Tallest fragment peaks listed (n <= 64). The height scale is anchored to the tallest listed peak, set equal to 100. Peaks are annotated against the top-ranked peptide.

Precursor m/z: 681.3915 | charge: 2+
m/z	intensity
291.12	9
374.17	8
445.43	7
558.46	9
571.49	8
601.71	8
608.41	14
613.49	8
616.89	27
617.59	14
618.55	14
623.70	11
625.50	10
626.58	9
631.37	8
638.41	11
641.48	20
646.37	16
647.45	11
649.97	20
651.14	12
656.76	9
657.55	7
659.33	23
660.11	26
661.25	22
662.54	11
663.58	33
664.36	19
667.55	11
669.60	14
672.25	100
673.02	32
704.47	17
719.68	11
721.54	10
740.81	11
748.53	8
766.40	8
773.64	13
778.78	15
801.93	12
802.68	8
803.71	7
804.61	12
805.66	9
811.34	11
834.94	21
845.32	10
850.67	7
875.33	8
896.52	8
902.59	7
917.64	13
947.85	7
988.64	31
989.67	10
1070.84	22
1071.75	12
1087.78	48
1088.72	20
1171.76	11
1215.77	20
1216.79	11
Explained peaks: 445.43 (y4); 558.46 (y5); 721.54 (y6); 850.67 (y7); 641.48 (b5); 804.61 (b6); 917.64 (b7); 988.64 (b8); 1087.78 (b9); 1215.77 (b10); 704.47 (y6-NH3); 613.49 (a5); 672.25 (prec-H2O++); 989.67 (b8 isotope); 1088.72 (b9 isotope); 1216.79 (b10 isotope)
Suggested sequence: ERILEYLAVQK (99%)
Theoretical neutral mass: 1360.7715 Da | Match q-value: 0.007 | Protein: Lon protease 1 (lon1, P37945) | Observed mass: 1360.768 Da | Stretches of unproven order: E1-L4

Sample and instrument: Sample source (organism): Bacillus subtilis subsp. subtilis str. 168. Recorded for this sample: strain: 168 trp+; material: cells; extract: Lys-C digest; method: LTQ Orbitrap Elite, CID. The experiment used CID for fragmentation. MS2 resolution: low (0.5 m/z tolerance).